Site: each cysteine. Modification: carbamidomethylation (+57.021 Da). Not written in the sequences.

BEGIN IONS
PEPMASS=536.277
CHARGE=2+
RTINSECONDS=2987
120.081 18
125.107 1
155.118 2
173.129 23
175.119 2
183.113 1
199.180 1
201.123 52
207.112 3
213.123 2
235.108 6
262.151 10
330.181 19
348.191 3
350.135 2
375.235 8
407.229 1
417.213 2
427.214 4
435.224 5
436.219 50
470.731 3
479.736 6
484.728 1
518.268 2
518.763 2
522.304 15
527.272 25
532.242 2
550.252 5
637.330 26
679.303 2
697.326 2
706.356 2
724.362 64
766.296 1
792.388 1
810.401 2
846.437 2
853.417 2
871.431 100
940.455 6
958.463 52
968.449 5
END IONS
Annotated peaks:
175.119 y1
262.151 y2
375.235 y3
522.304 y4
637.330 y5
724.362 y6
871.431 y7
436.219 y7^2+
958.463 y8
479.736 y8^2+
201.123 b2
348.191 b3
435.224 b4
550.252 b5
697.326 b6
810.401 b7
706.356 y6-18
853.417 y7-18
427.214 y7-18^2+
940.455 y8-18
470.731 y8-18^2+
183.113 b2-18
330.181 b3-18
417.213 b4-18
532.242 b5-18
679.303 b6-18
792.388 b7-18
173.129 a2
407.229 a4
527.272 p-18^2+
207.112 internal-SF-28
235.108 internal-SF
350.135 internal-FSD
120.081 immonium F
Best hit: LSFSDFLSR
Conf.: 0.99
Elemental formula: C49H74N12O15
Intensity explained: 96%
Backbone bonds with an ion: 8 of 8
Observed mass: 1070.539 Da
Order taken from the database: none

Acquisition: Sample details: run type: standard. For these spectra the fragmentation method was HCD. These are synthetic peptides, not a digest.